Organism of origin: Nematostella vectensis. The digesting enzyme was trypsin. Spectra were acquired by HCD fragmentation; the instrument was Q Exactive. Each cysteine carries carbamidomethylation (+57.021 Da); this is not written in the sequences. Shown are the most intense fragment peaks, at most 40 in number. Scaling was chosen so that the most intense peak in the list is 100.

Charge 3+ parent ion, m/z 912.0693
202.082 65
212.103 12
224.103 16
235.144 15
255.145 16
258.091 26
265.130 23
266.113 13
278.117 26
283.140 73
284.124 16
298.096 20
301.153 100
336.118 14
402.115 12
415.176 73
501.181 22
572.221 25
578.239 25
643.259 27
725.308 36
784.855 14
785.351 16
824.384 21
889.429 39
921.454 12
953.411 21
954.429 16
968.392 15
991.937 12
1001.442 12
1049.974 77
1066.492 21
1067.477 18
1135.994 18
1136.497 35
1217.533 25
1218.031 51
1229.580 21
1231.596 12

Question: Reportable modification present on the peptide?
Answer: No, there is none to report.

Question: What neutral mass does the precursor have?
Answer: Neutral mass = 3 × (m/z − 1.00728) = 2733.186 Da.

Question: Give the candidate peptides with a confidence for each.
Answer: NSVYGDPCYGTYKYIEVFYHCV
Probability correct: 99%

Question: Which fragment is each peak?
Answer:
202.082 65 b2
212.103 12 none
224.103 16 none
235.144 15 none
255.145 16 none
258.091 26 internal-PC
265.130 23 none
266.113 13 none
278.117 26 y2
283.140 73 b3-H2O
284.124 16 b3-NH3
298.096 20 internal-HC
301.153 100 b3
336.118 14 internal-YGD
402.115 12 none
415.176 73 y3
501.181 22 none
572.221 25 none
578.239 25 y4
643.259 27 none
725.308 36 y5
784.855 14 none
785.351 16 none
824.384 21 y6
889.429 39 none
921.454 12 none
953.411 21 y7
954.429 16 none
968.392 15 none
991.937 12 none
1001.442 12 y15++
1049.974 77 y16++
1066.492 21 y8
1067.477 18 none
1135.994 18 y18++
1136.497 35 y18++ 13C
1217.533 25 y19++
1218.031 51 y19++ 13C
1229.580 21 y9
1231.596 12 none

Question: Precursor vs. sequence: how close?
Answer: The theoretical value, m/z 912.0699, yields a relative error of -0.7 ppm.